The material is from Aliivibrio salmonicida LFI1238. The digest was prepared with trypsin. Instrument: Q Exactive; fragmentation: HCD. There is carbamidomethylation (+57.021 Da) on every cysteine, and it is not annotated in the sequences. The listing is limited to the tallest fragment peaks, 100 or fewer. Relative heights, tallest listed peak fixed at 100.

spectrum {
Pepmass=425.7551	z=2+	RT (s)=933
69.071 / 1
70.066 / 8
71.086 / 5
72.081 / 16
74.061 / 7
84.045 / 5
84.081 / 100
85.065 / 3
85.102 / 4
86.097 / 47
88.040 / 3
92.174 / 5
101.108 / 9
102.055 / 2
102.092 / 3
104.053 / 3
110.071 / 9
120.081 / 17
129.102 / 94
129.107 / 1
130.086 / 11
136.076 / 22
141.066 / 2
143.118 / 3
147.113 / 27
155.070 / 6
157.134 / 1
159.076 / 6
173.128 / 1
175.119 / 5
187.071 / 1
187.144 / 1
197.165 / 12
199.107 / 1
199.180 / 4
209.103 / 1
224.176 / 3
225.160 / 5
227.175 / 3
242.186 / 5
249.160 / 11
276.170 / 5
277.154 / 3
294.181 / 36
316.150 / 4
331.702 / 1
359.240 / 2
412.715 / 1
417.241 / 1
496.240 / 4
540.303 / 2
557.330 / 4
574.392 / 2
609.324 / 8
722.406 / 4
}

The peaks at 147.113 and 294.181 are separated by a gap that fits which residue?
The difference is 147.068, which corresponds to phenylalanine (F), residue mass 147.068.

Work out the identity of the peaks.
y_1 (147.11), y_2 (294.18), y_4 (496.24), y_5 (609.32), y_6 (722.41), b_2 (242.19), b_5 (557.33), y_1-H2O (129.10), y_1-NH3 (130.09), y_2-H2O (276.17), y_2-NH3 (277.15), b_2-H2O (224.18), b_2-NH3 (225.16), b_5-NH3 (540.30), a_1 (101.11), prec-NH3(2+) (417.24), internal-ISD (316.15), imm K-NH3 (84.08), imm L/I (86.10), imm D (88.04), imm F (120.08)

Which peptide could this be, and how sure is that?
KIISDFK, firm, 99%

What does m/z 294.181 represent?
At m/z 294.181: y_2, corresponding to the last 2 residues (FK), charge 1+.

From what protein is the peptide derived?
Probable endonuclease 4 (nfo, B6EKY4), residues 47 to 53.